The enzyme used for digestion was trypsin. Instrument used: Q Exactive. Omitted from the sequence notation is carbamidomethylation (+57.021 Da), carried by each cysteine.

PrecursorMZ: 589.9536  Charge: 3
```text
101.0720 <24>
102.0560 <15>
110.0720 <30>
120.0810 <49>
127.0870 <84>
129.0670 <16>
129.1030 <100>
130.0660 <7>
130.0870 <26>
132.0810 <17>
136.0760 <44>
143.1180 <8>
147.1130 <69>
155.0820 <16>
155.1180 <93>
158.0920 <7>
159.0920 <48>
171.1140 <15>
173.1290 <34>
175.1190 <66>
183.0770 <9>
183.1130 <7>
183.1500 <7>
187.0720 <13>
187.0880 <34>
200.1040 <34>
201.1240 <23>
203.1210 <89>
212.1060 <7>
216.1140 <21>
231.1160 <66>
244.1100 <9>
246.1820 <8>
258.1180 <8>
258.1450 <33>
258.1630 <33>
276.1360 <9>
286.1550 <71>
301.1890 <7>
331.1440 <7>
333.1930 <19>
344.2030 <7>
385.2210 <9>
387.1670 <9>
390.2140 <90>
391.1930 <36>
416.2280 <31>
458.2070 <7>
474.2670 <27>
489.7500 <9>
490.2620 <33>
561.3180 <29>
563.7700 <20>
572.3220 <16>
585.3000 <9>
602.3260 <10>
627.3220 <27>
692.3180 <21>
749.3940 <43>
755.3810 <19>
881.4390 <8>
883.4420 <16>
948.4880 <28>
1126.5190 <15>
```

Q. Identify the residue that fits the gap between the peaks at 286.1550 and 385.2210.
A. The step is 99.0660; valine (V) has residue mass 99.0684 and matches it.

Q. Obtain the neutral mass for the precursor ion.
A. The m/z less the proton mass (1.00728), all multiplied by 3, is 1766.839 Da.

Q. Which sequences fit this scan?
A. VWVAGEGGEQQHVSER
Confidence in the match: very strong, 99%

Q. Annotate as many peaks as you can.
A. 175.12 is y1, 391.19 is y3, 490.26 is y4, 627.32 is y5, 755.38 is y6, 883.44 is y7, 1126.52 is y10, 563.77 is y10++, 692.32 is y13++, 286.16 is b2, 385.22 is b3, 158.09 is y1-NH3, 258.16 is a2, 101.07 is immonium Q, 102.06 is immonium E, 110.07 is immonium H, 159.09 is immonium W

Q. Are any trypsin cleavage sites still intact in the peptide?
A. No missed cleavages.

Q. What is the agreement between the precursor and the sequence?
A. Taking 589.9518 as the calculated m/z, the error equals +3.0 ppm.

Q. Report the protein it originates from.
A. Nuclear polyadenylated RNA-binding protein Nab2 (NCU16397, V5IQ11), residues 477 to 492.